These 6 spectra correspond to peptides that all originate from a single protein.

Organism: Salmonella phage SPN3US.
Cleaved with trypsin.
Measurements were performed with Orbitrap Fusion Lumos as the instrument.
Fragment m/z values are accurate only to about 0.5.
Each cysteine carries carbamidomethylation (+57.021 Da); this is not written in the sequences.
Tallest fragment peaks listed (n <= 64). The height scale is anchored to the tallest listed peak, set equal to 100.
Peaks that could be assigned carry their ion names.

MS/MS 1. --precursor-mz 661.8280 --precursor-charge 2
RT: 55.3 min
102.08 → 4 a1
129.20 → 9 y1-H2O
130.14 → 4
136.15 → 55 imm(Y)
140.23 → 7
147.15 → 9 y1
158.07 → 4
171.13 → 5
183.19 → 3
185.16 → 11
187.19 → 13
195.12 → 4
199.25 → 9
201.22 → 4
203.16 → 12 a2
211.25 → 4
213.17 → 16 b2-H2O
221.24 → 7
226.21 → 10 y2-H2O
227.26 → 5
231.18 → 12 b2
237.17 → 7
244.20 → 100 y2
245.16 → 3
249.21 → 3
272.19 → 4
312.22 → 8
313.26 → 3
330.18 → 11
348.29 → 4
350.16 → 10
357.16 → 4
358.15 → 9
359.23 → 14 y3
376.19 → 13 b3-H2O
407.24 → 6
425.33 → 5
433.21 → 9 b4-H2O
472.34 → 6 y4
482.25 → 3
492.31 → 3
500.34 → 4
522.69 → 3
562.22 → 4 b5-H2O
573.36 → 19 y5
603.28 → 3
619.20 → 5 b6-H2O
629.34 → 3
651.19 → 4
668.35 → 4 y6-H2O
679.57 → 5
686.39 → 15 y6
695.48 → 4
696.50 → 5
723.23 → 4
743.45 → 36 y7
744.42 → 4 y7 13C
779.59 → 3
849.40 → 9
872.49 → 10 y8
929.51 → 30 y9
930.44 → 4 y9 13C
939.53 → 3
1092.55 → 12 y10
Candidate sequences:
- ETYGEGLTIDPK (high, 99%)

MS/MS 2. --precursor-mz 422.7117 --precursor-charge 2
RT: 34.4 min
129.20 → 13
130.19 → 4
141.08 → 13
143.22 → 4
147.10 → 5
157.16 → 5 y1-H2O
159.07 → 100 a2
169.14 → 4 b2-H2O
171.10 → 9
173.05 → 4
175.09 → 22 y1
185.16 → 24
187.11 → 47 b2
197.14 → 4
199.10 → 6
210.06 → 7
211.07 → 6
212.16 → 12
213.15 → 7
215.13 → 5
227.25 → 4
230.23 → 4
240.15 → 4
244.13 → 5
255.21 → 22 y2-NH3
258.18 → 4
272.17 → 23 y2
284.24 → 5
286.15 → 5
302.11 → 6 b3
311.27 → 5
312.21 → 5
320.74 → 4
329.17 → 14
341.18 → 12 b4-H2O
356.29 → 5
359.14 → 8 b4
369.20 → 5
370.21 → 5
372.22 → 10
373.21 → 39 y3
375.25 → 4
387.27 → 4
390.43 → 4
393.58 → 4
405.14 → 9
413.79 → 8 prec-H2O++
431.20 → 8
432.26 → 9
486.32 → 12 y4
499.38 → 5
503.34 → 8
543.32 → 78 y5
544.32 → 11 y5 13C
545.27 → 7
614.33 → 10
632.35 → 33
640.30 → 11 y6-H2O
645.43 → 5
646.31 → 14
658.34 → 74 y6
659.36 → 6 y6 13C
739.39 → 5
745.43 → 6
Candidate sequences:
- DADGLTPR (high, 99%)

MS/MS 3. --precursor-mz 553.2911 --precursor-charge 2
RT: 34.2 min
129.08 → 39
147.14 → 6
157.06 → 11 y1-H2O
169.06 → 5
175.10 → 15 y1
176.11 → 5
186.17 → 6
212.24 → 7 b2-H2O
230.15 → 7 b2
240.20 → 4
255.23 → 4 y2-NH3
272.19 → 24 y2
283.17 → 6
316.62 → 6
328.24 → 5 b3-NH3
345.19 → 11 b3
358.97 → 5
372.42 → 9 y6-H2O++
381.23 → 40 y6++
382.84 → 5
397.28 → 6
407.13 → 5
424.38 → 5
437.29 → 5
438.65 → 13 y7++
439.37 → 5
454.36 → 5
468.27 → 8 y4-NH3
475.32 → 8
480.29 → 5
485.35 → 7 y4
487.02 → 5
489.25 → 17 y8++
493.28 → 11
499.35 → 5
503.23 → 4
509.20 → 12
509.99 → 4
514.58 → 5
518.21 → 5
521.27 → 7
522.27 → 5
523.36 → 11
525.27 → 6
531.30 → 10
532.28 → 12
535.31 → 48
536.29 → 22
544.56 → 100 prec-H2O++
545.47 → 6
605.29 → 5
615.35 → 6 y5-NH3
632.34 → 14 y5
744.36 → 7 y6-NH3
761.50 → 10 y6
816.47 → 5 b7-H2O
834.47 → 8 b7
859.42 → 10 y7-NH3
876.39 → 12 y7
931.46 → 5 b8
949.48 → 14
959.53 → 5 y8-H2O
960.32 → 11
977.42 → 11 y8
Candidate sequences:
- KTDEFGRPR (high, 99%)

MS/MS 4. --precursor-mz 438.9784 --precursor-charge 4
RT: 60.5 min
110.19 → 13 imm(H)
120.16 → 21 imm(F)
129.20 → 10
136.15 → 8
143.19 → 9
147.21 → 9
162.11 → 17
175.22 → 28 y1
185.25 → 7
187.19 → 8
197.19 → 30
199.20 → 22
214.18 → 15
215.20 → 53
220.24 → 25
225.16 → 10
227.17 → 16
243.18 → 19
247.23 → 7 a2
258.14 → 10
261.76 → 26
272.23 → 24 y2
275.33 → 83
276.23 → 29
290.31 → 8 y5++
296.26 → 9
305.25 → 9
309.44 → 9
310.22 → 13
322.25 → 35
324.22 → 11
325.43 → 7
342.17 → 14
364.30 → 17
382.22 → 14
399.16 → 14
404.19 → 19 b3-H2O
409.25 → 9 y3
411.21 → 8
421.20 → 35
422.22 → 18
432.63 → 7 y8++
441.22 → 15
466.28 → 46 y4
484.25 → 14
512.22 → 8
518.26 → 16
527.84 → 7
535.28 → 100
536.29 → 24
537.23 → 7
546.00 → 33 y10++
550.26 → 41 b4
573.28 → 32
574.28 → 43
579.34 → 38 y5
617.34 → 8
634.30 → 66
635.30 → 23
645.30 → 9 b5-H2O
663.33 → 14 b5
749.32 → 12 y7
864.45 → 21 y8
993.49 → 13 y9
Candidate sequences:
- HHFQLPEDGIIGHPR (high, 99%)

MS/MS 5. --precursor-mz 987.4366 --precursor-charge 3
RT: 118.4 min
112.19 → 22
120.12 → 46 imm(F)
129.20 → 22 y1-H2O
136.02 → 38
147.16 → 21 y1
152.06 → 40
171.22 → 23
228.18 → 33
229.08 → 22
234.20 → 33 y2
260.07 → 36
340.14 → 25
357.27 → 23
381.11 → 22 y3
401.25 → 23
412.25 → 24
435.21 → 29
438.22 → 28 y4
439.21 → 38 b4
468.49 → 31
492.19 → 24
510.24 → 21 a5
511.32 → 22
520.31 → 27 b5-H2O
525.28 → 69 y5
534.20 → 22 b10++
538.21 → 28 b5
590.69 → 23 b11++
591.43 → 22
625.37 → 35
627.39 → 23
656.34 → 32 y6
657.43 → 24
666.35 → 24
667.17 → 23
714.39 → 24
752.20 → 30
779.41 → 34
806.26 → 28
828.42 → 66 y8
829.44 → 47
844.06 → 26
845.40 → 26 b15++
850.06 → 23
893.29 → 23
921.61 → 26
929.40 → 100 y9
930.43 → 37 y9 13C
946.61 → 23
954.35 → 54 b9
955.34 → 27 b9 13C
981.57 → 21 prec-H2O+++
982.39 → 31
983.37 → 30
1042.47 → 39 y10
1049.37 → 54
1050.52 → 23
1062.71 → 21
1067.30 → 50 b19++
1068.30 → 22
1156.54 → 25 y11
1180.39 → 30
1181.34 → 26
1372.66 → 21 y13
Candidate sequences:
- EGDHVDVDSILCTFTDNLTGDMSGFSK (high, 99%)

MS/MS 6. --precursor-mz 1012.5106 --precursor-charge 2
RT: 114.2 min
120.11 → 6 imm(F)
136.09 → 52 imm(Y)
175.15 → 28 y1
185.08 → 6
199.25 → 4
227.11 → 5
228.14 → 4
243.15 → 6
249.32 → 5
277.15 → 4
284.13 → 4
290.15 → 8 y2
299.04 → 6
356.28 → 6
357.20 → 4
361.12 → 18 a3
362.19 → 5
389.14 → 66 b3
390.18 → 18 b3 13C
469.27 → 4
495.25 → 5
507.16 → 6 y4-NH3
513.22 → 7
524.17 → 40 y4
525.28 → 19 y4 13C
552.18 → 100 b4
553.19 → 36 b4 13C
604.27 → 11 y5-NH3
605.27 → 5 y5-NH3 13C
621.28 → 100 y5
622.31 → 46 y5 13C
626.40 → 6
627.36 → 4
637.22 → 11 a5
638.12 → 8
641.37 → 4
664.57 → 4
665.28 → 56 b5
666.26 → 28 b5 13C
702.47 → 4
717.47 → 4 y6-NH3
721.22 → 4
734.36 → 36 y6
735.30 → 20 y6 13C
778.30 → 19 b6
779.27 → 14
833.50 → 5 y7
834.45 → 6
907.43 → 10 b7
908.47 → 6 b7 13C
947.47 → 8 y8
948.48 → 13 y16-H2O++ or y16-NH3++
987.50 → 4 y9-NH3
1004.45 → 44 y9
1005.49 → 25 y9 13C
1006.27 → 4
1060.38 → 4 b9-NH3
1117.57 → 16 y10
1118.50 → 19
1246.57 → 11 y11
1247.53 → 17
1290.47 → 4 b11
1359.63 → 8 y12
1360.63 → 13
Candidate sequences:
- (-17.03)-QNYYIIELGNVLPSFDR (high, 99%)

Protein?
Putative DNA-directed RNA polymerase beta subunit 5 (SPN3US_0241, G5DEY4).

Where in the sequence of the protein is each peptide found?
KTDEFGRPR (15-23), HHFQLPEDGIIGHPR (68-82), QNYYIIELGNVLPSFDR (165-181), ETYGEGLTIDPK (413-424), DADGLTPR (802-809), EGDHVDVDSILCTFTDNLTGDMSGFSK (1196-1222).

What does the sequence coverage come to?
88 of 1401 residues; coverage 6%.